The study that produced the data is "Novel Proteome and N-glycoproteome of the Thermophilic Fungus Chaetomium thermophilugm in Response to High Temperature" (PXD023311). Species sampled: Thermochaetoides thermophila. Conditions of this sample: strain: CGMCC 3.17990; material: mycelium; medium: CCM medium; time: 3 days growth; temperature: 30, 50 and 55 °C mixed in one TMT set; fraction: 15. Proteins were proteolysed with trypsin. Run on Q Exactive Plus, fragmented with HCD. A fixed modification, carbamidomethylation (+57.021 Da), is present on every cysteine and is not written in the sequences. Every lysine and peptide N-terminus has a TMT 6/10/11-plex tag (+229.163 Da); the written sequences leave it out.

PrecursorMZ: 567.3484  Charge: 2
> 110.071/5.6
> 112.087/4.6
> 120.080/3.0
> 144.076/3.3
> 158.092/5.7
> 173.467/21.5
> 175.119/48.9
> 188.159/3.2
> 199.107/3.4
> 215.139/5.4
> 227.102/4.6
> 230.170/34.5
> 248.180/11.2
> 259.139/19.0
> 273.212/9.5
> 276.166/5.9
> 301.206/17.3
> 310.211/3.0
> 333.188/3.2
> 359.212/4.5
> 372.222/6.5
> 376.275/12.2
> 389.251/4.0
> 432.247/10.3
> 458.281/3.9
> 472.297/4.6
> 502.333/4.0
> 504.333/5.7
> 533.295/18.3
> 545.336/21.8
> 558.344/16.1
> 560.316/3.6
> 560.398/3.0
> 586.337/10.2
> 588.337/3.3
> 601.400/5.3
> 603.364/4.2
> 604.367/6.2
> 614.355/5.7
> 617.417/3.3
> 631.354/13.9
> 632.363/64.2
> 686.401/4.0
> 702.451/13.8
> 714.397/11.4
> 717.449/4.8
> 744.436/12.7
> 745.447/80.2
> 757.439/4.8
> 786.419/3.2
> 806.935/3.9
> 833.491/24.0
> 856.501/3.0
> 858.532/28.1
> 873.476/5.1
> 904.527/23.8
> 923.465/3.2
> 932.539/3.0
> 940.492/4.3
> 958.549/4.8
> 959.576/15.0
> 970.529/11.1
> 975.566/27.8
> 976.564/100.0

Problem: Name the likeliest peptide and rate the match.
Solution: AMTVIITR (confidence 0.99)

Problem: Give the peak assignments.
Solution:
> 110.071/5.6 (?)
> 112.087/4.6 (Imm-R-NH3)
> 120.080/3.0 (?)
> 144.076/3.3 (?)
> 158.092/5.7 (y1-NH3)
> 173.467/21.5 (?)
> 175.119/48.9 (y1)
> 188.159/3.2 (?)
> 199.107/3.4 (?)
> 215.139/5.4 (int. IT)
> 227.102/4.6 (?)
> 230.170/34.5 (tag ion)
> 248.180/11.2 (?)
> 259.139/19.0 (y2-NH3)
> 273.212/9.5 (a1)
> 276.166/5.9 (y2)
> 301.206/17.3 (b1)
> 310.211/3.0 (?)
> 333.188/3.2 (?)
> 359.212/4.5 (?)
> 372.222/6.5 (y3-NH3)
> 376.275/12.2 (?)
> 389.251/4.0 (y3)
> 432.247/10.3 (b2)
> 458.281/3.9 (?)
> 472.297/4.6 (?)
> 502.333/4.0 (y4)
> 504.333/5.7 (?)
> 533.295/18.3 (b3)
> 545.336/21.8 (?)
> 558.344/16.1 (prec-H2O(2+))
> 560.316/3.6 (?)
> 560.398/3.0 (?)
> 586.337/10.2 (?)
> 588.337/3.3 (?)
> 601.400/5.3 (y5)
> 603.364/4.2 (?)
> 604.367/6.2 (a4)
> 614.355/5.7 (b4-H2O)
> 617.417/3.3 (?)
> 631.354/13.9 (?)
> 632.363/64.2 (b4)
> 686.401/4.0 (?)
> 702.451/13.8 (y6)
> 714.397/11.4 (?)
> 717.449/4.8 (a5)
> 744.436/12.7 (?)
> 745.447/80.2 (b5)
> 757.439/4.8 (?)
> 786.419/3.2 (?)
> 806.935/3.9 (?)
> 833.491/24.0 (y7)
> 856.501/3.0 (?)
> 858.532/28.1 (b6)
> 873.476/5.1 (?)
> 904.527/23.8 (?)
> 923.465/3.2 (?)
> 932.539/3.0 (?)
> 940.492/4.3 (?)
> 958.549/4.8 (?)
> 959.576/15.0 (b7)
> 970.529/11.1 (?)
> 975.566/27.8 (?)
> 976.564/100.0 (?)

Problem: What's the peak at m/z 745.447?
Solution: That's b5 at m/z 745.447, in other words the first 5 residues (AMTVI), charge 1+.

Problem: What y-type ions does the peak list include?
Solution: y1, y2, y3, y4, y5, y6 and y7.